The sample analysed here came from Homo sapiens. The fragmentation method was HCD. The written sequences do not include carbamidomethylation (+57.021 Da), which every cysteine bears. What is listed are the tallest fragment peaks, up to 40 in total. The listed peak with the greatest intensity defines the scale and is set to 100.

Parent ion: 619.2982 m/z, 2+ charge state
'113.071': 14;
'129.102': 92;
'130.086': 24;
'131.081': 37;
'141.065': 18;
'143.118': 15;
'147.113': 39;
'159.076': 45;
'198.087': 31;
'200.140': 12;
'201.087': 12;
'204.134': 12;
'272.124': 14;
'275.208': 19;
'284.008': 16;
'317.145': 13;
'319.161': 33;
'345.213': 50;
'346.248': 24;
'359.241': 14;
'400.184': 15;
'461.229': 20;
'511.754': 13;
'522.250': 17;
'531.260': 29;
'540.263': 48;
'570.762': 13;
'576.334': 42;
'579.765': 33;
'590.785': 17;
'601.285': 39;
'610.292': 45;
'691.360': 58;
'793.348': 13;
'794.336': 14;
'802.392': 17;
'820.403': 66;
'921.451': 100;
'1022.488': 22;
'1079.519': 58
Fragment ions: {"129.102": "y1-H2O", "130.086": "y1-NH3", "131.081": "a2", "141.065": "b2-H2O", "147.113": "y1", "159.076": "b2", "198.087": "b3-H2O", "200.140": "AK internal", "201.087": "EA internal", "275.208": "y2", "317.145": "b4", "346.248": "y3", "400.184": "b5-H2O", "461.229": "y8++", "511.754": "y9++", "531.260": "y10-H2O++", "540.263": "y10++", "576.334": "y5", "590.785": "y11++", "610.292": "prec-H2O++", "691.360": "y6", "802.392": "y7-H2O", "820.403": "y7", "921.451": "y8", "1079.519": "y10"}
Peptide matches:
  GTGTTEDTEAKK, almost certain, 99%
PTMs: none | Precursor error: -1.2 ppm | Share of listed intensity explained: 74% | Bonds covered: 10 of 11 | From protein: SAP domain-containing ribonucleoprotein (SARNP, P82979) | Species: Homo sapiens